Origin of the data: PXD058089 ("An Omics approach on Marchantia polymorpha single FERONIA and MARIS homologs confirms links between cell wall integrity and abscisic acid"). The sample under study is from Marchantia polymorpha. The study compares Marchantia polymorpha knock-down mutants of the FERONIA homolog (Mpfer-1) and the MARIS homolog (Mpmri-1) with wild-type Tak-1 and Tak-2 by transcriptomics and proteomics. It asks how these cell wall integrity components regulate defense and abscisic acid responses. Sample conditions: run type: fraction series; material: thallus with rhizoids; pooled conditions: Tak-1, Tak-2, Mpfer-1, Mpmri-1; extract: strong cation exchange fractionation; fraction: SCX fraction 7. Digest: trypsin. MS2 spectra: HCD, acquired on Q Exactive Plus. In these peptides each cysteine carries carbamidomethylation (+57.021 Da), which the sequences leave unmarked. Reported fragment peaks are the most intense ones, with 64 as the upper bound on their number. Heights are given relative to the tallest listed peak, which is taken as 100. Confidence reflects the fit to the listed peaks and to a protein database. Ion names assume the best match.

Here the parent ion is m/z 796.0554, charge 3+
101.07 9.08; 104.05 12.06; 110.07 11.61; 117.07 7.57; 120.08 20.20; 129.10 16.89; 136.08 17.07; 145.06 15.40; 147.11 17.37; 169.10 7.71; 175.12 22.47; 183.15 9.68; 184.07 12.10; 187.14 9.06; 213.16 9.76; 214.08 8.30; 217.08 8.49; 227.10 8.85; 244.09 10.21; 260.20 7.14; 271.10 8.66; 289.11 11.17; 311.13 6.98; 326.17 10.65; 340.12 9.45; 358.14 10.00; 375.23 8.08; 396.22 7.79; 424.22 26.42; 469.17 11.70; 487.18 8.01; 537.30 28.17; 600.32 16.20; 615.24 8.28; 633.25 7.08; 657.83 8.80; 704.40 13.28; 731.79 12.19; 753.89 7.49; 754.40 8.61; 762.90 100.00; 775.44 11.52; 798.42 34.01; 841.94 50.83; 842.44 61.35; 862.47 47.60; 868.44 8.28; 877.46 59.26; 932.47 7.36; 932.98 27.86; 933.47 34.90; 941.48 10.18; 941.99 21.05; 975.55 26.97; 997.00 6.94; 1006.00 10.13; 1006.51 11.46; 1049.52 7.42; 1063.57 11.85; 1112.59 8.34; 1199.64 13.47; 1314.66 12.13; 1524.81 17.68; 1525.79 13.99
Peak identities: 175.12: y1+ +R; 375.23: y3+ +SL; 704.40: y6+ +SLE; 775.44: y7+ +A; 862.47: y8+ +S; 975.55: y9+ +L; 1112.59: y10+ +H; 1199.64: y11+ +S; 600.32: y11++; 1314.66: y12+ +D; 657.83: y12++; 1524.81: y14+ +PI; 762.90: y14++; 798.42: y15++ +A; 841.94: y16++ +S; 877.46: y17++ +A; 941.48: y18++ +Q; 1006.00: y19++ +E; 1049.52: y20++ +S; 145.06: b2+ +GS; 289.11: b4+ +GS; 633.25: b7+ +SEQ; 753.89: y14-H2O++; 754.40: y14-NH3++; 932.47: y18-H2O++; 932.98: y18-NH3++; 997.00: y19-H2O++; 184.07: b3-H2O+; 271.10: b4-H2O+; 358.14: b5-H2O+; 487.18: b6-H2O+; 615.24: b7-H2O+; 117.07: a2+; 169.10: internal-AP; 217.08: internal-SE; 326.17: internal-PID; 340.12: internal-DSH; 101.07: imm. Q; 110.07: imm. H; 842.44: y16++ 13C; 933.47: y18-NH3++ 13C; 941.99: y18++ 13C
ID: GSGSSEQASAPIDSHLSASLESLR
Conf.: near certain, 99%
Chemical formula: C97H160N30O40
Precursor error: +1.5 ppm
Matched intensity: 74%
Bonds covered: 17 of 23
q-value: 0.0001
Residues the ladder does not order: G1-S2, G3-S4, P11-I12, S19-E21, S22-L23